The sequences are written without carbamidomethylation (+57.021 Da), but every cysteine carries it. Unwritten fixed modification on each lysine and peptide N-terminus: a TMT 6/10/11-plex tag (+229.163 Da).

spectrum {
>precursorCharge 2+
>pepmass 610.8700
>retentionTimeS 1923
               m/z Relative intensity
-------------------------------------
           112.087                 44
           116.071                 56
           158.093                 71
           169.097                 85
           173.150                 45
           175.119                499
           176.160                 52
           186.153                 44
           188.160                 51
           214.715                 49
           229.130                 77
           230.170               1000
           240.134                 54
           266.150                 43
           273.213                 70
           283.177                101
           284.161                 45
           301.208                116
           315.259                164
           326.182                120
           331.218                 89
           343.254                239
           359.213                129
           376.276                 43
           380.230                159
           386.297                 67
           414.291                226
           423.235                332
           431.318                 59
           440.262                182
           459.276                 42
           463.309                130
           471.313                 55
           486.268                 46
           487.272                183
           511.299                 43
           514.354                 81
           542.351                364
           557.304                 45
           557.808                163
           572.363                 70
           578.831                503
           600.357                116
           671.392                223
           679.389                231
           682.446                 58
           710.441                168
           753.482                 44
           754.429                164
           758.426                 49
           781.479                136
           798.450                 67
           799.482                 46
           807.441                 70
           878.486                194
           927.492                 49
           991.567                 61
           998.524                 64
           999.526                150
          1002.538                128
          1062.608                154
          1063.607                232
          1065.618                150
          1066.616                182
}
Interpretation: ALGATDSK, probability 0.90
PTMs: only the fixed ones
Chemical formula: C47[13C]8H95N11[15N]2O17
Calculated monoisotopic mass: 1219.7178 Da
Error: +6.3 ppm
Share of listed intensity explained: 29%
Bonds covered: 6 of 7
From protein: Nebulin-related-anchoring protein (Nrap, Q80XB4)
Protein positions: 591-598
Organism: Mus musculus
Measured neutral mass: 1219.725 Da
Stretches of unproven order: T5-D6
Fragment assignments: 230.170 [cleaved tag], 273.213 [a1], 301.208 [b1], 376.276 [y1], 386.297 [a2], 414.291 [b2], 463.309 [y2], 471.313 [b3], 514.354 [a4], 542.351 [b4], 679.389 [y4], 758.426 [b6], 807.441 [y6]
Likely co-fragmented peptide: IAQPAAPPAR, 2+, precursor 610.87. Ions: 175.119 [y1], 440.262 [y4], 511.299 [y5], 710.441 [b5], 781.479 [b6], 878.486 [y9]

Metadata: Species of origin: Mus musculus. The sample: material: skeletal muscle. The peptides result from digestion with trypsin. Mass spectrometer used: Q Exactive HF.